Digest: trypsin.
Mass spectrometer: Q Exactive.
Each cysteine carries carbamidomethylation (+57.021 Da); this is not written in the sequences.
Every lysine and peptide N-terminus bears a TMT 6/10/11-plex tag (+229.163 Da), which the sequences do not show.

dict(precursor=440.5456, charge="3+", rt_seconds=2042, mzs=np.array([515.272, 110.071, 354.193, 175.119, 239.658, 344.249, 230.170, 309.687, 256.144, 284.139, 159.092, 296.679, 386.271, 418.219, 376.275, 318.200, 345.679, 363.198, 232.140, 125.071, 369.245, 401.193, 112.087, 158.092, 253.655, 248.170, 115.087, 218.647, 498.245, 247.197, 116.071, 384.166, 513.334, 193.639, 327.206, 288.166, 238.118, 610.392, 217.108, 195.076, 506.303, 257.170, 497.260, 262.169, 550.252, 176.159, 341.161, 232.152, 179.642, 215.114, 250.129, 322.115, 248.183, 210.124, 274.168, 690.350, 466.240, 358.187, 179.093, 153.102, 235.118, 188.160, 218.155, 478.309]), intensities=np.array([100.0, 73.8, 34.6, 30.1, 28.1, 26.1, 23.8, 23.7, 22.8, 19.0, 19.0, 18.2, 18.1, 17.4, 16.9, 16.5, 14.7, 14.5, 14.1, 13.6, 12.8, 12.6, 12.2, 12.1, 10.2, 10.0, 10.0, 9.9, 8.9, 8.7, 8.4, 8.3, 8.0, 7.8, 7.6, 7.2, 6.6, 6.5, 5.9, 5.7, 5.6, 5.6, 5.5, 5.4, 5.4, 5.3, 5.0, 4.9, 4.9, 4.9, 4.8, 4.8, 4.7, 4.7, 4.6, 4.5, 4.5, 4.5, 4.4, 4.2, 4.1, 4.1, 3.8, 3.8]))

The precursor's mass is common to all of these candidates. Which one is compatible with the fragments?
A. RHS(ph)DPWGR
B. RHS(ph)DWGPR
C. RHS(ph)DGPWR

A fits best.

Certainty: 99%
Peak labels: 515.272: y4 | 110.071: immonium H | 354.193: b4-H3PO4^2 | 175.119: y1 | 230.170: whole tag | 256.144: int(PW-CO) | 284.139: int(PW) | 159.092: immonium W | 296.679: b3-H3PO4^2 | 386.271: b1 | 418.219: y3 | 232.140: y2 | 401.193: y3-NH3 | 112.087: immonium R-NH3 | 158.092: y1-NH3 | 253.655: b2-NH3^2 | 498.245: y4-NH3 | 193.639: b1^2 | 506.303: b2-NH3 | 497.260: y4-H2O | 262.169: b2^2 | 341.161: int(PWG) | 215.114: y2-NH3